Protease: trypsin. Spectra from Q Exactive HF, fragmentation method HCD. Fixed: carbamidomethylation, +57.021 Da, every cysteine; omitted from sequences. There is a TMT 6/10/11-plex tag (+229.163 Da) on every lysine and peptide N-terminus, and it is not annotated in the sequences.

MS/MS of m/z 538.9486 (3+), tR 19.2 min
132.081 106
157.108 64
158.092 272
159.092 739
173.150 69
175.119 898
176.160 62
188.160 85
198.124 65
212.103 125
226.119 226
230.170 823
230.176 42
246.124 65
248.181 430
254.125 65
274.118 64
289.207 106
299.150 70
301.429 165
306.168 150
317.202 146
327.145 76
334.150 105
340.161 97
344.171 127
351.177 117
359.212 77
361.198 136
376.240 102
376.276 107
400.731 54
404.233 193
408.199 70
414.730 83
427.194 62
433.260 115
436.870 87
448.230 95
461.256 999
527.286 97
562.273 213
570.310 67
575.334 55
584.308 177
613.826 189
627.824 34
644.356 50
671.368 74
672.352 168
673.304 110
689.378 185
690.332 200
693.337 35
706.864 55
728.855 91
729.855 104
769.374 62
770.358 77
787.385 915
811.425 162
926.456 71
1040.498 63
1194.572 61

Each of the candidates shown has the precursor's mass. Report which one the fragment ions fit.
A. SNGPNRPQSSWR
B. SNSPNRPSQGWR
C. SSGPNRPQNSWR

C, that is, SSGPNRPQNSWR.

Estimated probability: 99%
What each peak is: b3 (461.26), y6 (787.39), y1 (175.12), cleaved tag (230.17), Imm-W (159.09), y1-NH3 (158.09), int. PQ (226.12), y4 (562.27), y5 (690.33), b2 (404.23), b9++ (584.31), b5 (672.35), b6-NH3 (811.43), b1 (317.20), y2 (361.20), y2-NH3 (344.17), int. PN (212.10), a3 (433.26), y5-NH3 (673.30), a1 (289.21), a2 (376.24), b8++ (527.29), int. PQN (340.16), y3 (448.23), b6++ (414.73), y6-NH3 (770.36), y7-NH3 (926.46), int. PQ-CO (198.12), int. SW-CO (246.12), y1-H2O (157.11), int. SW (274.12), y8-NH3 (1040.50), y6-H2O (769.37), int. PQNS (427.19), y10-NH3 (1194.57), a5 (644.36), b10++ (627.82)